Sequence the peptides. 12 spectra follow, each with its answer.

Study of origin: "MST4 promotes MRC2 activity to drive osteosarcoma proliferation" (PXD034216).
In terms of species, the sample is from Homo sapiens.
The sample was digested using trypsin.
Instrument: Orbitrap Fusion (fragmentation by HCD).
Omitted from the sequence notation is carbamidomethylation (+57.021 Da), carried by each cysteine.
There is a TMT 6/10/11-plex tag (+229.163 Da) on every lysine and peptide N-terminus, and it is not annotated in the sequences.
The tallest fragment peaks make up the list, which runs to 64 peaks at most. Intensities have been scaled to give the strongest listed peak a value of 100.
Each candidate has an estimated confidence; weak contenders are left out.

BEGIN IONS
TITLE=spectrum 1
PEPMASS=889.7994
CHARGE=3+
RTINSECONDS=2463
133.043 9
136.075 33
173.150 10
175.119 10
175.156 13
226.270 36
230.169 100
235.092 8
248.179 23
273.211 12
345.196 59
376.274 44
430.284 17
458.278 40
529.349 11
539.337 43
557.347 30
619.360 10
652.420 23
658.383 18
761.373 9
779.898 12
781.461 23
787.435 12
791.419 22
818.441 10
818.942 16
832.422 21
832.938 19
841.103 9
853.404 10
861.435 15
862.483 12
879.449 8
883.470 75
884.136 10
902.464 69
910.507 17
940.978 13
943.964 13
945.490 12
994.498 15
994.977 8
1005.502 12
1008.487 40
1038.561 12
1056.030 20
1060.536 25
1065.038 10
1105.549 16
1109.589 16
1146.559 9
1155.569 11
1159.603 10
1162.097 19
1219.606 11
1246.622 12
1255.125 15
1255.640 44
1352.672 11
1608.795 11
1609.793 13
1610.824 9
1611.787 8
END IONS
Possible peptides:
- DLVTEDTGVRNEAQEEIYK (99%)
Modifications: only the fixed ones
Share of listed intensity explained: 66%
Protein match: Nucleolar GTP-binding protein 2 (GNL2, Q13823)
Order not fixed by the main ion series: N11-E12
Assignments:
m/z 230.17: cleaved tag
m/z 883.47: y13++
m/z 902.46: b6
m/z 345.20: b1
m/z 376.27: y1
m/z 539.34: y2
m/z 1008.49: b16++
m/z 458.28: b2
m/z 136.08: Imm-Y
m/z 557.35: b3
m/z 1060.54: b8
m/z 652.42: y3
m/z 781.46: y4
m/z 1056.03: y16++
m/z 1162.10: y18++
m/z 832.94: y12++
m/z 910.51: y5
m/z 430.28: a2
m/z 1105.55: y17++
m/z 1109.59: y7
m/z 940.98: y14++
m/z 943.96: b15++
m/z 1005.50: y15++
m/z 779.90: b12++
m/z 1038.56: y6
m/z 787.44: b5
m/z 529.35: a3
m/z 1352.67: y9
m/z 1159.60: b9
m/z 1065.04: b17++
m/z 1146.56: b18++
m/z 879.45: b14++

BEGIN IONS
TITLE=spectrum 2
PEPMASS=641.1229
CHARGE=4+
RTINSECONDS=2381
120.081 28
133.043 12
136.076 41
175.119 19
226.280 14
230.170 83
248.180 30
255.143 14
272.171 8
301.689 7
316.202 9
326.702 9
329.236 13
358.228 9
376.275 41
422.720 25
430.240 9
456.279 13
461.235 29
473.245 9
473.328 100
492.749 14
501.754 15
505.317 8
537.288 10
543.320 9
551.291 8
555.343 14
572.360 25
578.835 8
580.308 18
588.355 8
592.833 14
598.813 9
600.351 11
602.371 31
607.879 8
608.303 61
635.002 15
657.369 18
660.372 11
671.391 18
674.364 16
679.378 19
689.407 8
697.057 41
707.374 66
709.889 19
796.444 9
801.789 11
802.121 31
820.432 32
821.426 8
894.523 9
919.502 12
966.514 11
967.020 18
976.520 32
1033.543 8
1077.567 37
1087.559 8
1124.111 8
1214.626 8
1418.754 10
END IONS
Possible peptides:
- VSRPLELCYAPTKDPK (99%)
Modifications: only the fixed ones
Share of listed intensity explained: 39%
Protein match: E3 ubiquitin-protein ligase RING1 (RING1, Q06587)
Order not fixed by the main ion series: S2-E6, L7-C8, P11-K13
Assignments:
m/z 473.33: y2
m/z 230.17: cleaved tag
m/z 697.06: b14+++
m/z 376.28: y1
m/z 136.08: Imm-Y
m/z 572.36: y6++
m/z 709.89: b10++
m/z 671.39: int(PTKD)
m/z 674.36: b9++
m/z 555.34: b3-NH3
m/z 592.83: b8++
m/z 456.28: b6++
m/z 329.24: b1
m/z 133.04: Imm-C(cam)
m/z 1418.75: b10
m/z 326.70: b4-NH3++
m/z 894.52: b6-NH3
m/z 588.36: y3
m/z 607.88: y7++
m/z 689.41: y8++

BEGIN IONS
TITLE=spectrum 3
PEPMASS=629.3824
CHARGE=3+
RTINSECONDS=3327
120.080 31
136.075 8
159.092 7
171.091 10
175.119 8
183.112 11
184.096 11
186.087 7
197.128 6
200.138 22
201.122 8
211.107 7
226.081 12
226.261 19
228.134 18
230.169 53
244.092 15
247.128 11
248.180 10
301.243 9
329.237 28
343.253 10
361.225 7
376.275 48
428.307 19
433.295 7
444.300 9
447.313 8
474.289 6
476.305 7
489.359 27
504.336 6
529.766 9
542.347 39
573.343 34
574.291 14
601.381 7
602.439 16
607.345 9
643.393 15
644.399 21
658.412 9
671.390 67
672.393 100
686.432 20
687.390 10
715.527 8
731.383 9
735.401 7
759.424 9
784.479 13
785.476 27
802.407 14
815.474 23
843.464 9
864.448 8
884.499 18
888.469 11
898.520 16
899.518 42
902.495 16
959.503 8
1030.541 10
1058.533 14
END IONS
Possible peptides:
- SQEIDGQALLLLK (90%)
Modifications: only the fixed ones
Share of listed intensity explained: 21%
Protein match: Polyhomeotic-like protein 1 (PHC1, P78364)
Order not fixed by the main ion series: Q2-I4, G6-A8
Assignments:
m/z 230.17: cleaved tag
m/z 376.28: y1
m/z 489.36: y2
m/z 785.48: y12++
m/z 602.44: y3
m/z 802.41: b5
m/z 1058.53: b8
m/z 1030.54: a8
m/z 687.39: b4
m/z 715.53: y4

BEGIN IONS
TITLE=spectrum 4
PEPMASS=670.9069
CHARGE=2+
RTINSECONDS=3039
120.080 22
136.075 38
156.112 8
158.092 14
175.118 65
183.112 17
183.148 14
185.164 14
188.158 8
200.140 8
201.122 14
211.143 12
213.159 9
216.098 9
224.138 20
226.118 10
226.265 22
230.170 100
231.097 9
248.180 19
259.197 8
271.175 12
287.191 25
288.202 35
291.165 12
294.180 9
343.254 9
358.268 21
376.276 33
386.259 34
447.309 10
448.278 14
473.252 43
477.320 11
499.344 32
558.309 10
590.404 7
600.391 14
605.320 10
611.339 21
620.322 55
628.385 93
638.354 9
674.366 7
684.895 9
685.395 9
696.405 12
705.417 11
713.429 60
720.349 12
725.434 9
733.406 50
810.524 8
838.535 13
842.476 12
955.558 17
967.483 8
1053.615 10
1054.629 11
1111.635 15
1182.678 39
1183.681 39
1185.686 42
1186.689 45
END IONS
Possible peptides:
- GVLEPLTNLR (99%)
Modifications: only the fixed ones
Share of listed intensity explained: 42%
Protein match: Protein TANC1 (TANC1, Q9C0D5)
Order not fixed by the main ion series: L6-N8
Assignments:
m/z 230.17: cleaved tag
m/z 628.39: b4
m/z 175.12: y1
m/z 713.43: y6
m/z 288.20: y2
m/z 386.26: b2
m/z 499.34: b3
m/z 287.19: b1
m/z 358.27: a2
m/z 955.56: y8
m/z 600.39: a4
m/z 158.09: y1-NH3
m/z 271.18: y2-NH3
m/z 842.48: y7
m/z 696.41: y6-NH3
m/z 1054.63: y9
m/z 1053.62: b8
m/z 725.43: b5
m/z 259.20: a1

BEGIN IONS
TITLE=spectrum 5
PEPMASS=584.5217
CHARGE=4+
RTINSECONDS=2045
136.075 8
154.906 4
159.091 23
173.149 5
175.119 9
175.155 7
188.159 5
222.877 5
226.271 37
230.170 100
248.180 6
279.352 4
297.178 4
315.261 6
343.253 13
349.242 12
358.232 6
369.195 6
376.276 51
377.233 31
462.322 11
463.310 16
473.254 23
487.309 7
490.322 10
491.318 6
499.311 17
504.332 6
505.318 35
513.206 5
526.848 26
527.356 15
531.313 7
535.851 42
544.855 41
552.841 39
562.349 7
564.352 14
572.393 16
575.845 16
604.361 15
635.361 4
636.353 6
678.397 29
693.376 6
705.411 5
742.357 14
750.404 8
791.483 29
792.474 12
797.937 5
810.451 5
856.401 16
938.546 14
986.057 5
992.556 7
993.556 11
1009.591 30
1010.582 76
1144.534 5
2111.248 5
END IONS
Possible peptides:
- QDPGDNWEEGGGGGGGMEK (99%)
Modifications: only the fixed ones
Share of listed intensity explained: 29%
Protein match: Protein CDV3 homolog (CDV3, Q9UKY7)
Order not fixed by the main ion series: P3-D5, W7-G14
Assignments:
m/z 230.17: cleaved tag
m/z 376.28: y1
m/z 505.32: y2
m/z 473.25: b2
m/z 159.09: Imm-W
m/z 856.40: b6
m/z 742.36: b5
m/z 750.40: y5
m/z 487.31: y2-H2O
m/z 636.35: y3
m/z 693.38: y4
m/z 358.23: b1

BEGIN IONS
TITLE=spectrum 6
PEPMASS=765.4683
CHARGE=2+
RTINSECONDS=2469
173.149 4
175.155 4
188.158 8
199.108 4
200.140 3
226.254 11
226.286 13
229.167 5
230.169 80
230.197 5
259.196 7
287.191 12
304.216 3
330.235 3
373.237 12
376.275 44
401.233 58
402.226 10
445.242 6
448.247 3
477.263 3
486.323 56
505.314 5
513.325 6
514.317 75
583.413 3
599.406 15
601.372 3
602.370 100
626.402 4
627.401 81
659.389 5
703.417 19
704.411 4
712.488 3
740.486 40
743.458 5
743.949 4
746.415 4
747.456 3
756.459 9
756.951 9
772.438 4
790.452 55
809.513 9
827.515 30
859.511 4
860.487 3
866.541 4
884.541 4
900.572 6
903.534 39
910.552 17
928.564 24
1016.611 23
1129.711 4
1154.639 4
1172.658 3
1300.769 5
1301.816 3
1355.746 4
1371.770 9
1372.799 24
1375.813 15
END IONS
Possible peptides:
- GNIIISTPEK (99%)
Modifications: only the fixed ones
Share of listed intensity explained: 80%
Protein match: U5 small nuclear ribonucleoprotein 200 kDa helicase (SNRNP200, O75643)
Order not fixed by the main ion series: none
Assignments:
m/z 602.37: y3
m/z 627.40: b4
m/z 230.17: cleaved tag
m/z 514.32: b3
m/z 401.23: b2
m/z 486.32: a3
m/z 790.45: y5
m/z 376.28: y1
m/z 740.49: b5
m/z 903.53: y6
m/z 827.52: b6
m/z 928.56: b7
m/z 1016.61: y7
m/z 703.42: y4
m/z 910.55: b7-H2O
m/z 599.41: a4
m/z 287.19: b1
m/z 373.24: a2
m/z 756.46: p-H2O++
m/z 756.95: p-NH3++
m/z 809.51: b6-H2O
m/z 259.20: a1
m/z 900.57: a7
m/z 505.31: y2
m/z 772.44: y5-H2O
m/z 199.11: int(TP)
m/z 712.49: a5

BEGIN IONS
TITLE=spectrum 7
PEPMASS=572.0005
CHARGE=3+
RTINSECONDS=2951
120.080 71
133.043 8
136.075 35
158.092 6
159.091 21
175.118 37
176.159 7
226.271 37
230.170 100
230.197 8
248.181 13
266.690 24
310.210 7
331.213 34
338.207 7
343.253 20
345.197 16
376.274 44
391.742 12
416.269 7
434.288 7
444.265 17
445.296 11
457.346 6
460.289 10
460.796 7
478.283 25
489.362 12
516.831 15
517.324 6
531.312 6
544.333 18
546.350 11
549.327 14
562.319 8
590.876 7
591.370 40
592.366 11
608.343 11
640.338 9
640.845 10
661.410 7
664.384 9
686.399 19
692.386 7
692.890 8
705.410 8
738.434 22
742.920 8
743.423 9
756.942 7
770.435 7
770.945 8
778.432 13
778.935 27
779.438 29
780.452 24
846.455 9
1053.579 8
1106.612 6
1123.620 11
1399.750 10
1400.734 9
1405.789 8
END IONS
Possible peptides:
- TFLFISDEKR (99%)
Modifications: only the fixed ones
Share of listed intensity explained: 41%
Protein match: N-acetyltransferase ESCO2 (ESCO2, Q56NI9)
Order not fixed by the main ion series: I5-D7
Assignments:
m/z 230.17: cleaved tag
m/z 120.08: Imm-F
m/z 591.37: b3
m/z 175.12: y1
m/z 331.21: b1
m/z 478.28: b2
m/z 266.69: y2++
m/z 738.43: b4
m/z 1123.62: y7
m/z 846.46: y5-NH3
m/z 1053.58: b7
m/z 692.89: y9++ iso1
m/z 562.32: y7++
m/z 661.41: y3
m/z 692.39: y9++
m/z 770.44: b9++
m/z 158.09: y1-NH3
m/z 1106.61: y7-NH3

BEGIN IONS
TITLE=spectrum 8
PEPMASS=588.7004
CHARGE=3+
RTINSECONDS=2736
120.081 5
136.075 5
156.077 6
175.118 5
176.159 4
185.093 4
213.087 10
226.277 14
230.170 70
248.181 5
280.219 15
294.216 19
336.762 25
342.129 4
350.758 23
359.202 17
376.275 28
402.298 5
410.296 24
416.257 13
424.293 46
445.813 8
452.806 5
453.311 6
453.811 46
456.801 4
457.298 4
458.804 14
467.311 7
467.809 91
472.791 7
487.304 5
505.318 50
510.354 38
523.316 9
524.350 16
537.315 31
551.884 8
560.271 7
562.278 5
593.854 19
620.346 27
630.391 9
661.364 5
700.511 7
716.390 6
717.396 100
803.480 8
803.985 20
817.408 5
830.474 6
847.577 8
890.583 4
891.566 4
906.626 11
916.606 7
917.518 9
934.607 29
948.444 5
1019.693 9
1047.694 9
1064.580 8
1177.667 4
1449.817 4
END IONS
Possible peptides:
- KIFSIPDEK (99%)
Modifications: only the fixed ones
Share of listed intensity explained: 62%
Protein match: Ubiquitin carboxyl-terminal hydrolase 15 (USP15, Q9Y4E8)
Order not fixed by the main ion series: none
Assignments:
m/z 717.40: y4
m/z 467.81: b4++
m/z 230.17: cleaved tag
m/z 505.32: y2
m/z 424.29: b3++
m/z 934.61: b4
m/z 376.28: y1
m/z 620.35: y3
m/z 350.76: b2++
m/z 294.22: b1++
m/z 359.20: y4++
m/z 524.35: b5++
m/z 458.80: b4-H2O++
m/z 213.09: int(PD)
m/z 1019.69: a5
m/z 1047.69: b5
m/z 630.39: b7++
m/z 917.52: y6
m/z 1064.58: y7
m/z 847.58: b3
m/z 700.51: b2
m/z 916.61: b4-H2O
m/z 830.47: y5
m/z 120.08: Imm-F
m/z 487.30: y2-H2O
m/z 1177.67: y8
m/z 342.13: int(PDE)
m/z 185.09: int(PD-CO)

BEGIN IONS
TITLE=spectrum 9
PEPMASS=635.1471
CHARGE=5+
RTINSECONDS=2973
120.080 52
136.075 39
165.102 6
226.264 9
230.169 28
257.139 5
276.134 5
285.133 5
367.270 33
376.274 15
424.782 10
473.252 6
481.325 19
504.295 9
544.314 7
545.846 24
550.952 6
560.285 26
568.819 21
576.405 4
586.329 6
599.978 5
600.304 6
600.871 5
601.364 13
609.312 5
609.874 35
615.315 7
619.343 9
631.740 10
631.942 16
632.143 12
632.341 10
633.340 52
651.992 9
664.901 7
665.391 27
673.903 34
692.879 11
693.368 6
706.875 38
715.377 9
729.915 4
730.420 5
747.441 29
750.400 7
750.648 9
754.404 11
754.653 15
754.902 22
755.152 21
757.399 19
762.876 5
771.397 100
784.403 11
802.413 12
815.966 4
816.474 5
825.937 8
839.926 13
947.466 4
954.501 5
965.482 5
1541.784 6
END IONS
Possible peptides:
- EKYQEEFEHFQQELDKK (99%)
Modifications: only the fixed ones
Share of listed intensity explained: 75%
Protein match: Protein ERGIC-53 (LMAN1, P49257)
Order not fixed by the main ion series: E1-Q4
Assignments:
m/z 771.40: b8++
m/z 633.34: b6++
m/z 120.08: Imm-F
m/z 136.08: Imm-Y
m/z 706.88: b7++
m/z 609.87: y6++
m/z 673.90: y7++
m/z 367.27: y2++
m/z 747.44: y8++
m/z 230.17: cleaved tag
m/z 665.39: y7-NH3++
m/z 560.29: b9+++
m/z 545.85: y5++
m/z 568.82: b5++
m/z 481.33: y4++
m/z 631.94: p-NH3^5 iso1
m/z 376.27: y1
m/z 601.36: y6-NH3++
m/z 839.93: b9++
m/z 632.14: p-NH3^5 iso2
m/z 424.78: y3++
m/z 631.74: p-NH3^5
m/z 632.34: p-NH3^5 iso3
m/z 651.99: b11+++
m/z 504.30: b4++
m/z 664.90: y7-H2O++
m/z 544.31: y9+++
m/z 1541.78: b8
m/z 600.87: y6-H2O++
m/z 816.47: y9++ iso1
m/z 257.14: int(HF-CO)
m/z 285.13: int(HF)
m/z 762.88: b8-NH3++
m/z 609.31: b10+++
m/z 276.13: int(FQ)
m/z 815.97: y9++

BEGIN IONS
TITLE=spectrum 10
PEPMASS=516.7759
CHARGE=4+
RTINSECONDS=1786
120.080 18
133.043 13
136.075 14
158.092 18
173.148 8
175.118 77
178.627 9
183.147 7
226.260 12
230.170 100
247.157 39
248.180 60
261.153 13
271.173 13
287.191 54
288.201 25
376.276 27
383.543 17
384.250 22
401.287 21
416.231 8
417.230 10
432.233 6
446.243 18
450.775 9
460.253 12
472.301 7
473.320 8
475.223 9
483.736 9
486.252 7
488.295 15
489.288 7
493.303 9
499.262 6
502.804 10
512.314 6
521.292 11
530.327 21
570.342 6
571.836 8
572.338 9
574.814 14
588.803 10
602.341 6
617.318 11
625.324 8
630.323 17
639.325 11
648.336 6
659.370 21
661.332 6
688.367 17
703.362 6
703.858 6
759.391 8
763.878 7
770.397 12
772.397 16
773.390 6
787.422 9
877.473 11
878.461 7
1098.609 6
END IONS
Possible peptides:
- GPHCERPLTQEELLR (99%)
Modifications: only the fixed ones
Share of listed intensity explained: 54%
Protein match: Vacuolar protein sorting-associated protein 72 homolog (VPS72, Q15906)
Order not fixed by the main ion series: C4-R6, P7-L8
Assignments:
m/z 230.17: cleaved tag
m/z 175.12: y1
m/z 287.19: b1
m/z 288.20: y2
m/z 384.25: b2
m/z 659.37: y5
m/z 401.29: y3
m/z 530.33: y4
m/z 158.09: y1-NH3
m/z 630.32: b9-H2O++
m/z 772.40: y12++
m/z 271.17: y2-NH3
m/z 133.04: Imm-C(cam)
m/z 261.15: b3++
m/z 770.40: y6-NH3
m/z 639.33: b9++
m/z 521.29: b3
m/z 588.80: b8++
m/z 787.42: y6
m/z 475.22: b6-NH3++
m/z 483.74: b6++
m/z 493.30: a3
m/z 763.88: y12-NH3++
m/z 512.31: y4-H2O
m/z 703.86: b10++ iso1
m/z 703.36: b10++
m/z 1098.61: y9

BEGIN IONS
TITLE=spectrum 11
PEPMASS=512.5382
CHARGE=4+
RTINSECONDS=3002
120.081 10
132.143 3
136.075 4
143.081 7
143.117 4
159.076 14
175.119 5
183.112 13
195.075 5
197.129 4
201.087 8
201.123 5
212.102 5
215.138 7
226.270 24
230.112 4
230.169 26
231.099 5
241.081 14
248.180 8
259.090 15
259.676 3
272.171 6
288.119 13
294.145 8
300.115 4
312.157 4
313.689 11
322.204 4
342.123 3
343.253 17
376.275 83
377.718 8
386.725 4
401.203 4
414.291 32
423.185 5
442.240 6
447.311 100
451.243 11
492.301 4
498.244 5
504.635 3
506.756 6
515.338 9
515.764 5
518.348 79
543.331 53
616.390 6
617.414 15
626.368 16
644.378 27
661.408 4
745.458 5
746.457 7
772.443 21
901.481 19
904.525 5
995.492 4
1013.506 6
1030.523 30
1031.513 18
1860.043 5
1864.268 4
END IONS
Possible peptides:
- LAETQEEISAEVAAK (99%)
Modifications: only the fixed ones
Share of listed intensity explained: 74%
Protein match: Putative RNA-binding protein Luc7-like 2 (LUC7L2, Q9Y383)
Order not fixed by the main ion series: S9-A10
Assignments:
m/z 447.31: y2
m/z 376.28: y1
m/z 518.35: y3
m/z 543.33: b3
m/z 414.29: b2
m/z 1030.52: b7
m/z 644.38: b4
m/z 230.17: cleaved tag
m/z 772.44: b5
m/z 901.48: b6
m/z 343.25: b1
m/z 626.37: b4-H2O
m/z 259.09: int(EE)
m/z 617.41: y4
m/z 159.08: int(SA)
m/z 241.08: int(EE-H2O)
m/z 183.11: int(IS-H2O)
m/z 288.12: int(SAE)
m/z 515.34: a3
m/z 201.09: int(AE)
m/z 746.46: y5
m/z 143.08: int(AA)
m/z 201.12: int(IS)
m/z 231.10: int(ET)
m/z 212.10: int(TQ-H2O)
m/z 904.53: y7
m/z 401.20: int(EISA)
m/z 230.11: int(TQ)
m/z 259.68: y3++

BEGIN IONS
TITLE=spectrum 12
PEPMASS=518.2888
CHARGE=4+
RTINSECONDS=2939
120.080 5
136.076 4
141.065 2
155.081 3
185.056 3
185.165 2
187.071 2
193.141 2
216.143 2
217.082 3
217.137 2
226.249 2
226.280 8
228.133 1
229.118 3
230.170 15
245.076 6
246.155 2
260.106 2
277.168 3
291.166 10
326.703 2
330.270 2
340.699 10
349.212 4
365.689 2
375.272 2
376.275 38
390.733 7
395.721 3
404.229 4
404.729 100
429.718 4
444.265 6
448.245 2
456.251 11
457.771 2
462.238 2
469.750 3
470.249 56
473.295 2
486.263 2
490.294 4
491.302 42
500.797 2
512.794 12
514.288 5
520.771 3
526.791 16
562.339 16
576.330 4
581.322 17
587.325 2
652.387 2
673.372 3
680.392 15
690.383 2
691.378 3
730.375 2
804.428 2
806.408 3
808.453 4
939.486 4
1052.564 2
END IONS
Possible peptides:
- VDHVQMIVLDEADK (99%)
Modifications: only the fixed ones
Share of listed intensity explained: 77%
Protein match: Probable ATP-dependent RNA helicase DDX6 (DDX6, P26196)
Order not fixed by the main ion series: V1-D2
Assignments:
m/z 404.73: b5++
m/z 470.25: b6++
m/z 491.30: y2
m/z 376.28: y1
m/z 581.32: b3
m/z 562.34: y3
m/z 526.79: b7++
m/z 230.17: cleaved tag
m/z 680.39: b4
m/z 291.17: b3++
m/z 340.70: b4++
m/z 444.27: b2
m/z 245.08: int(DE)
m/z 939.49: b6
m/z 808.45: b5
m/z 576.33: b8++
m/z 691.38: y4
m/z 229.12: int(LD)
m/z 217.08: int(DE-CO)
m/z 673.37: y4-H2O
m/z 395.72: b5-H2O++
m/z 806.41: y5
m/z 187.07: int(AD)
m/z 246.16: y2++
m/z 260.11: int(QM)
m/z 473.30: y2-H2O
m/z 690.38: b10++
m/z 228.13: int(VQ)